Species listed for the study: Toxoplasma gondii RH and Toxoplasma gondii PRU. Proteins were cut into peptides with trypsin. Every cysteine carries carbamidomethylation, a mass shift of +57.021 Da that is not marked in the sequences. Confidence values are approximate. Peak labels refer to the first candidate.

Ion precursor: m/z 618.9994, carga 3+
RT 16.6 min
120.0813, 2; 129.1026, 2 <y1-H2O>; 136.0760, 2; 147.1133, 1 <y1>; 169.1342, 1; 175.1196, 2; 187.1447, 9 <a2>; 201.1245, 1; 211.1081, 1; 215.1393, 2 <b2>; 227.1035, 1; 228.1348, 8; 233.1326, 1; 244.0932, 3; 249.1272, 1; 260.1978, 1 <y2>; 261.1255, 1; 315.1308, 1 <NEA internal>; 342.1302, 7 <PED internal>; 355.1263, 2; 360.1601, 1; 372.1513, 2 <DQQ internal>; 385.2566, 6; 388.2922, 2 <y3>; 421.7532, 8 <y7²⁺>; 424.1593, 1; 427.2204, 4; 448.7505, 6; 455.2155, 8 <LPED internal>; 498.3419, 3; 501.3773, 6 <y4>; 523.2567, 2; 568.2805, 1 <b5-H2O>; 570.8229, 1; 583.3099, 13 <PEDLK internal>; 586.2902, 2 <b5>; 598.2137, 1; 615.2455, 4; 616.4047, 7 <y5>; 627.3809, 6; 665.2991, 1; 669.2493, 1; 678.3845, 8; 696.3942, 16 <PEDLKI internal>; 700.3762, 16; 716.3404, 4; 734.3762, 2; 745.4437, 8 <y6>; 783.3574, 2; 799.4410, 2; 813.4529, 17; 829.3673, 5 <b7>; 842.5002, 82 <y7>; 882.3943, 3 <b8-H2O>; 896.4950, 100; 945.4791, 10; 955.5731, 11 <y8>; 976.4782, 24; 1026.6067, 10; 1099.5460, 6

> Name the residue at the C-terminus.
The residue is lysine (K).

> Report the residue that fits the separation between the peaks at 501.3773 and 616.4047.
That is a gap of 115.0274, so it matches aspartate (D) (residue mass 115.0269).

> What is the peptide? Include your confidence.
1. TIDQQNEALPEDLKIK	0.99